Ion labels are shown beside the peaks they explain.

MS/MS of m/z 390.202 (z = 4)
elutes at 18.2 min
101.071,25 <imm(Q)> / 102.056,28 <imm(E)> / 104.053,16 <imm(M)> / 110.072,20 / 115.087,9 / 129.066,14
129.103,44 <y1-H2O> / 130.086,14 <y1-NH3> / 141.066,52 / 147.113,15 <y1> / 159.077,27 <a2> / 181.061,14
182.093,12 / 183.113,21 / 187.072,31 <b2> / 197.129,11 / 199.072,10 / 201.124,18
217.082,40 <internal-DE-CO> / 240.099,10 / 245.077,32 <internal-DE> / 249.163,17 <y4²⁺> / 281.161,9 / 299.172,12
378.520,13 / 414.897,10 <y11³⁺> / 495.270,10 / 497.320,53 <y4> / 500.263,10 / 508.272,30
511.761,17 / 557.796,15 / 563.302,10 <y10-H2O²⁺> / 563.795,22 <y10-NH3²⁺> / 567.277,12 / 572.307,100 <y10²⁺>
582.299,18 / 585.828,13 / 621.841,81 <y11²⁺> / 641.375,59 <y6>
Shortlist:
* ADEVQRSMGSPRPK - 0.99
PTMs: none | Elemental formula: C63H108N22O22S | Calculated monoisotopic mass: 1556.7729 Da | Intensity explained: 64% | Source protein: Beta-adducin (ADD2, P35612) | Organism: Homo sapiens | Measured neutral mass: 1556.779 Da | Order not shown by the fragments: A1-D2, Q5-M8, G9-S10, P11-P13

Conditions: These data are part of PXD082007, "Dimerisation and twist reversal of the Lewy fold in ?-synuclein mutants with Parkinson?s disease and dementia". Source species: Homo sapiens. The sample: material: brain; extract: sarkosyl-insoluble fraction; method: label-free LC-MS/MS, Q Exactive Plus. Cleavage enzyme: trypsin. Fragmentation = HCD.